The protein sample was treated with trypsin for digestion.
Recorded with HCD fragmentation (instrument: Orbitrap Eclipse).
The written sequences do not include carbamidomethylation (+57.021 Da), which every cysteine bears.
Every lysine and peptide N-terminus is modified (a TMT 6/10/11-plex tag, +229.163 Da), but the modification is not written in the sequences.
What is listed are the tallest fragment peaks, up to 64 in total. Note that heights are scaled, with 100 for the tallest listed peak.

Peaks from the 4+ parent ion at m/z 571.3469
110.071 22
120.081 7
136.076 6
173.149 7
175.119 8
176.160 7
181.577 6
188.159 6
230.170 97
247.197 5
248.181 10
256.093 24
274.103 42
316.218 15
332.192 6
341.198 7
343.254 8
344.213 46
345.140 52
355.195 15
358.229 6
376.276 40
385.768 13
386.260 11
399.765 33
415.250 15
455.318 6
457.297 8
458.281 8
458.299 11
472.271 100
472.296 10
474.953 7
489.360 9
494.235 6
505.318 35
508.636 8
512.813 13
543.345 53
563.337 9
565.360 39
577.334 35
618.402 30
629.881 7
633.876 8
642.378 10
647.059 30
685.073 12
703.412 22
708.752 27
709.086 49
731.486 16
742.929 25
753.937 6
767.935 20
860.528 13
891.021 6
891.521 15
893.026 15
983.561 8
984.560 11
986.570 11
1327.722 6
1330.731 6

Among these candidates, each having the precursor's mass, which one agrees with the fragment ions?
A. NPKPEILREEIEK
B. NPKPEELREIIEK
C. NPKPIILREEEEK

B, which is NPKPEELREIIEK. b and y ions matched: 9 for A, 15 for B and 6 for C.

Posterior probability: 99%
Peak assignments: intact tag = 230.170, a1 = 316.218, b1 = 344.213, y1 = 376.276, b3++ = 399.765, b8+++ = 474.953, y2 = 505.318, b5++ = 512.813, y7++ = 565.360, b6++ = 577.334, y3 = 618.402, y8++ = 629.881, b7++ = 633.876, y12+++ = 647.059, b8-NH3++ = 703.412, y4 = 731.486, y10++ = 742.929, b9-NH3++ = 767.935, y5 = 860.528